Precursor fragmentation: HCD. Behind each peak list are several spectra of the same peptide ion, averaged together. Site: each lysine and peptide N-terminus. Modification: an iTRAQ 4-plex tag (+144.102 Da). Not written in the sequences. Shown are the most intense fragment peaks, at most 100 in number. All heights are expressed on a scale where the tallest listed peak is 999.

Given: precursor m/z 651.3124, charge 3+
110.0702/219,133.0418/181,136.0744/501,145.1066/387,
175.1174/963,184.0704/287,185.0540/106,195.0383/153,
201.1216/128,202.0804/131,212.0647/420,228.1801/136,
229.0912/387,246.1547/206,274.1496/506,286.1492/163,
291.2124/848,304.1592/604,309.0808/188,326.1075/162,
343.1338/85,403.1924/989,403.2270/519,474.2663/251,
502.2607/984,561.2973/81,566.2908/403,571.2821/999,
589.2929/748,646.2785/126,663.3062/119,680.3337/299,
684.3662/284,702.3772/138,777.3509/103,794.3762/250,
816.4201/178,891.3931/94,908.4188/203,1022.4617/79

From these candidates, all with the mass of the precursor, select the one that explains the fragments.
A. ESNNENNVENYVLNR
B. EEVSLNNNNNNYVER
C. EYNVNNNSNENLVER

B (EEVSLNNNNNNYVER). Matched b and y ions by option: 3 for A, 14 for B and 4 for C.

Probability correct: 0.99
Peak assignments: 175.1174: y1, 304.1592: y2, 403.2270: y3, 566.2908: y4, 680.3337: y5, 794.3762: y6, 908.4188: y7, 1022.4617: y8, 274.1496: b1, 403.1924: b2, 502.2607: b3, 589.2929: b4, 702.3772: b5, 816.4201: b6, 286.1492: y2-H2O, 663.3062: y5-NH3, 777.3509: y6-NH3, 891.3931: y7-NH3, 571.2821: b4-H2O, 684.3662: b5-H2O, 246.1547: a1, 474.2663: a3, 561.2973: a4, 201.1216: internal SL, 229.0912: internal NN, 343.1338: internal NNN, 136.0744: immonium Y, 145.1066: whole tag